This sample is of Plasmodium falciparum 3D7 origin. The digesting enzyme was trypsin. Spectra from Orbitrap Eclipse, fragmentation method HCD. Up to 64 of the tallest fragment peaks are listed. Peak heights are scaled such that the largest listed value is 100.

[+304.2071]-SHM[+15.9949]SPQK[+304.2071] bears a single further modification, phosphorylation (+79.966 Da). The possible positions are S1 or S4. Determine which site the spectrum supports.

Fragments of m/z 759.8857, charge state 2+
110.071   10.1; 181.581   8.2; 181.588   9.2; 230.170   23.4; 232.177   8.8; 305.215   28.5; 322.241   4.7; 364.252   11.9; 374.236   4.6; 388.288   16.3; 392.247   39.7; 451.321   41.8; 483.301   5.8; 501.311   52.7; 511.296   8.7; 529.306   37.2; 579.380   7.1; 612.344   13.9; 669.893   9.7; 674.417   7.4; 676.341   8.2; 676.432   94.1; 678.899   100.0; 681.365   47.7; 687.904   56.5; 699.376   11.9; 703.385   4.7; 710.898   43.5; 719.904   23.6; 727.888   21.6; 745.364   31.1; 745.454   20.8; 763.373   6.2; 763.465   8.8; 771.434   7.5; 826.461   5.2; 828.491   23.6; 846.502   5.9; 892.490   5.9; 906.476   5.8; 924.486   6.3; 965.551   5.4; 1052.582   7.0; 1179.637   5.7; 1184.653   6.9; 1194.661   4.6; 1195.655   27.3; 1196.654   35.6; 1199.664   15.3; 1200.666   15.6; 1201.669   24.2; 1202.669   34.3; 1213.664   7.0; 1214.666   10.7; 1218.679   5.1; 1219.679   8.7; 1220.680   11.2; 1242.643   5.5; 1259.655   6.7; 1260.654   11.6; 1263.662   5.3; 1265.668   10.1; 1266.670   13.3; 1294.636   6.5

A modification at S4 accounts for b1 at 392.247, b2 at 529.306 and b3 at 676.341, whereas one at S1 does not. The modification is assigned to S4: [+304.2071]-SHM[+15.9949]S[+79.9663]PQK[+304.2071].

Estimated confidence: 99%
Fragment ions:
451.321 → y1
579.380 → y2
676.432 → y3
392.247 → b1
529.306 → b2
676.341 → b3
745.454 → y4-H3PO4
892.490 → y5-H3PO4
511.296 → b2-H2O
612.344 → b3-CH4SO
745.364 → b4-H3PO4
364.252 → a1
501.311 → a2
710.898 → precursor-H3PO4 2+
727.888 → precursor-CH4SO 2+
110.071 → immonium H
305.215 → whole tag